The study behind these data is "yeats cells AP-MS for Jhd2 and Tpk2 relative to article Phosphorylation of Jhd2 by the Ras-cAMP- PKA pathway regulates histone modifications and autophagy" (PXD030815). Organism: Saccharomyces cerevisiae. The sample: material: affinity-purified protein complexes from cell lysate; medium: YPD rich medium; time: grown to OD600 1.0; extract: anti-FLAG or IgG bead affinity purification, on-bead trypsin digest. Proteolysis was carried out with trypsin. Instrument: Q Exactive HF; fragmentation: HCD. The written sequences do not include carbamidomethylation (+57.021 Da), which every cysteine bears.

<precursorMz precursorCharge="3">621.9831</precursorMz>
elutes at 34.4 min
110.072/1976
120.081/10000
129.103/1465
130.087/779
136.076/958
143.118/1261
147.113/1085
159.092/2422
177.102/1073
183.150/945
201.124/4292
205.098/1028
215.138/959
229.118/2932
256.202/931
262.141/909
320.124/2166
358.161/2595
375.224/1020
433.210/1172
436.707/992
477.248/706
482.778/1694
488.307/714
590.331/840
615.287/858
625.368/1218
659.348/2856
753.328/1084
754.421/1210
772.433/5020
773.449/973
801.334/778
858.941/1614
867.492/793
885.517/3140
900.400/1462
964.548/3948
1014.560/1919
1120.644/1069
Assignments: {"immonium H": 110.072, "immonium F": 120.081, "y1-H2O": 129.103, "y1-NH3": 130.087, "y1": 147.113, "immonium W": 159.092, "a2": 177.102, "internal ID-CO": 201.124, "b2": 205.098, "internal ID": 229.118, "y2": 262.141, "y3": 375.224, "internal PIEH": 477.248, "y8^2+": 482.778, "y4": 488.307, "internal PIEHI": 590.331, "y5": 625.368, "b7": 801.334, "y15^2+": 858.941, "y7": 867.492, "b8": 900.400, "y8": 964.548, "y10": 1120.644}
Peptide: FGWDTHGVPIEHIIDK
Reliability: 99%
Next best: none in contention
Formula: C87H126N22O24 | Precursor error: -2.2 ppm | Cleavages seen: 11 of 15 | Protein: Isoleucine--tRNA ligase, cytoplasmic (ILS1, P09436) | Position in protein: 82-97 | Organism: Saccharomyces cerevisiae